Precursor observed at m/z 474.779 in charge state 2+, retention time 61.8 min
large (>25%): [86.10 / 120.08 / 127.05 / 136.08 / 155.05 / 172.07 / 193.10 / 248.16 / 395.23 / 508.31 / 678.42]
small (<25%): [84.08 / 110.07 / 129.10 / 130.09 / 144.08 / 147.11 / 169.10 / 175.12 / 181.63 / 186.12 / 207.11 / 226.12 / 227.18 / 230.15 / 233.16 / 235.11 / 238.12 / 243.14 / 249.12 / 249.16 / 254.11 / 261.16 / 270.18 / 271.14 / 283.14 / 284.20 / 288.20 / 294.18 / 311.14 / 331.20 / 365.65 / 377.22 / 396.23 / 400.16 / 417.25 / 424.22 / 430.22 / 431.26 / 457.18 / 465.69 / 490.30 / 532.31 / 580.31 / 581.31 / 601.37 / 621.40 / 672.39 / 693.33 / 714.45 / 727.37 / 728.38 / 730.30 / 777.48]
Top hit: GNVGLIFTK - firm, 99%
PTMs: none; Elemental formula: C44H73N11O12; Calculated monoisotopic mass: 947.5440 Da; Share of listed intensity explained: 65%; Observed mass: 947.543 Da
Ion assignments: b2 (172.07); y6 (678.42); y3 (395.23); imm L/I (86.10); y2 (248.16); imm F (120.08); y4 (508.31); b2-17 (155.05); b4-17 (311.14); y5 (621.40); y1 (147.11); y7 (777.48); int(GLI) (284.20); y1-18 (129.10); imm K-17 (84.08); y1-17 (130.09); y6-17^2+ (331.20); b3-17 (254.11); y2-18 (230.15); a2 (144.08); b5-17 (424.22); int(IF) (261.16); b3 (271.14); a3 (243.14); int(LI) (227.18); int(VGL) (270.18); y3-18 (377.22); int(IF-28) (233.16); int(FT) (249.12); y4-18 (490.30)

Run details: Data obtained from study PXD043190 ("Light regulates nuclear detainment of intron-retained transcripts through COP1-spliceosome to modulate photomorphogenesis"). The specimen is from Arabidopsis thaliana. Cleaved with trypsin. Fragment spectra were generated by HCD and measured on Orbitrap Fusion.